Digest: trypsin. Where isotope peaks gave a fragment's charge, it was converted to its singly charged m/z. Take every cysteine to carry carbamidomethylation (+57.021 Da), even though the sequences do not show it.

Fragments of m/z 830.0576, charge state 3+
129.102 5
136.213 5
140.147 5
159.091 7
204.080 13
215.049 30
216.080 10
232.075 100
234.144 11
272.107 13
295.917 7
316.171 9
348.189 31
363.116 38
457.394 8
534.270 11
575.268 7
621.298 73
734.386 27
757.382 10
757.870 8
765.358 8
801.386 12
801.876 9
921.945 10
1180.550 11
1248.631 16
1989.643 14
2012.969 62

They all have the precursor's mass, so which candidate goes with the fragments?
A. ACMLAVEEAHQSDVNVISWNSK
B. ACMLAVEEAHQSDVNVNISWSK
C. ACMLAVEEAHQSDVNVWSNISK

Choose A, ACMLAVEEAHQSDVNVISWNSK.

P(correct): 0.99
Annotated peaks: 232.075 [b2+], 621.298 [y5+], 2012.969 [y18+], 363.116 [b3+], 348.189 [y3+], 734.386 [y6+], 1248.631 [y11+], 204.080 [a2+], 534.270 [y4+], 234.144 [y2+], 757.382 [y13++], 921.945 [y16++], 316.171 [int. MLA], 159.091 [imm. W], 129.102 [y1-H2O+]